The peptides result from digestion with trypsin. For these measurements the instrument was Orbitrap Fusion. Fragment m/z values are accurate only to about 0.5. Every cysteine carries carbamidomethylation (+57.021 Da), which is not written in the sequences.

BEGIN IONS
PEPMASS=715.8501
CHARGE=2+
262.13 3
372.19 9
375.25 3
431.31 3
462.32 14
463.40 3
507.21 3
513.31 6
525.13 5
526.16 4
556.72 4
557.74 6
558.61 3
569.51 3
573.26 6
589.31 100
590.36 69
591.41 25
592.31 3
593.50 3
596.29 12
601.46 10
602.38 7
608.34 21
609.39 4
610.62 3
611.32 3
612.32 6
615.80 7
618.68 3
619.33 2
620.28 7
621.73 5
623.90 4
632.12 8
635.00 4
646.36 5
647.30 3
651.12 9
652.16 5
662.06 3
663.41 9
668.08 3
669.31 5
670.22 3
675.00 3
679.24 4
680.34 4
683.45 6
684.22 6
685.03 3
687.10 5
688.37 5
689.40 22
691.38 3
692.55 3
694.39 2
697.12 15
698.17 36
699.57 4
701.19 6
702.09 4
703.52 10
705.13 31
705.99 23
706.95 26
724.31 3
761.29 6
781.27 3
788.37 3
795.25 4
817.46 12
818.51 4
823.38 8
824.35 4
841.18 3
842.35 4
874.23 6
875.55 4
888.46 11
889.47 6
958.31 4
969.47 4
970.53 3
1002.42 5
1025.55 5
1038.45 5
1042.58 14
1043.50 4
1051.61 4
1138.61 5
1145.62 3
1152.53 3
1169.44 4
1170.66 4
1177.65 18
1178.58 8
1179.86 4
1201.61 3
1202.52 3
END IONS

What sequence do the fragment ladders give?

At charge 2+, a precursor m/z of 715.8501 gives a neutral mass of 1429.686 Da.

Stepping through the y ions from the C-terminus, beginning from water plus a proton (19.018):
y2 262.13: +243.11 = perhaps D + K/Q, or E + N, or G + W, or R + S (order unknown)
y3 375.25: +113.12 = L/I
y4 462.32: +87.07 = S
y5 590.36: +128.04 = K/Q
y6 689.40: +99.04 = V
y7 817.46: +128.06 = K/Q
y8 888.46: +71.00 = A
y9 1051.61: +163.15 = Y
y10 1138.61: +87.00 = S
Spacing between the final y ion and MH+: 292.08 = perhaps E + Y (order unknown)

So far the sequence reads <gap 292.08>SYA(K/Q)V(K/Q)SL<gap 243.11>, with masses in place of the unread parts. L stands for leucine or isoleucine, which have the same mass.

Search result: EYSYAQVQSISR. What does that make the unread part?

292.08 = EY (calculated 292.106)
243.11 = SR (calculated 243.133)
Whole peptide: calculated 1429.684 Da, measured 1429.686.

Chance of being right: 99%
Marked peaks: y2 (262.13) | y3 (375.25) | y4 (462.32) | y4 13C (463.40) | b4-18 (525.13) | y5-17 (573.26) | y5 (590.36) | y5 13C (591.41) | b5-18 (596.29) | y6 (689.40) | precursor-18^2+ (706.95) | b6-18 (724.31) | y7 (817.46) | y7 13C (818.51) | b7-18 (823.38) | y8 (888.46) | y8 13C (889.47) | b8 (969.47) | b8 13C (970.53) | b9-18 (1038.45) | y9 (1051.61) | y10 (1138.61) | b10-17 (1152.53)